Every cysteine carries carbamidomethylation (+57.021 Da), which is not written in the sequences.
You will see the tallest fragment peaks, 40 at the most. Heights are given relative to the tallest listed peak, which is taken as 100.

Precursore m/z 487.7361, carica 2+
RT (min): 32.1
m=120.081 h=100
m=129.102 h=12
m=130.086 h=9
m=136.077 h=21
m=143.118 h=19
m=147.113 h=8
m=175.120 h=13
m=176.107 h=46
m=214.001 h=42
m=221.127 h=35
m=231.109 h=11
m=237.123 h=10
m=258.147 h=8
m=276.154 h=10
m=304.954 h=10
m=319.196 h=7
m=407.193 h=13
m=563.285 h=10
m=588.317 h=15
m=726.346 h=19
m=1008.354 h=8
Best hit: FTYGVMEK, 99%
Monoisotopic mass: 973.4579 Da; Mass error: -0.3 ppm; Intensity explained: 60%; Cleavages seen: 5 of 7; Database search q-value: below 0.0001; Organism: Mycobacterium tuberculosis
Ions assigned: y1 +K = 147.113 | y2 +E = 276.154 | y3 +M = 407.193 | y5 +GV = 563.285 | y6 +Y = 726.346 | y1-H2O = 129.102 | y1-NH3 = 130.086 | y2-H2O = 258.147 | b2-H2O = 231.109 | a2 = 221.127 | Imm-F = 120.081 | Imm-Y = 136.077

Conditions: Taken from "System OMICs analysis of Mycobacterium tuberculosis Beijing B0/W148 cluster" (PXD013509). Sample origin: Mycobacterium tuberculosis. Recorded for this sample: material: cells; medium: Middlebrook 7H9 with OADC; extract: whole-cell lysate, in-gel trypsin digest. Proteolysis: trypsin. These spectra were measured on Q Exactive.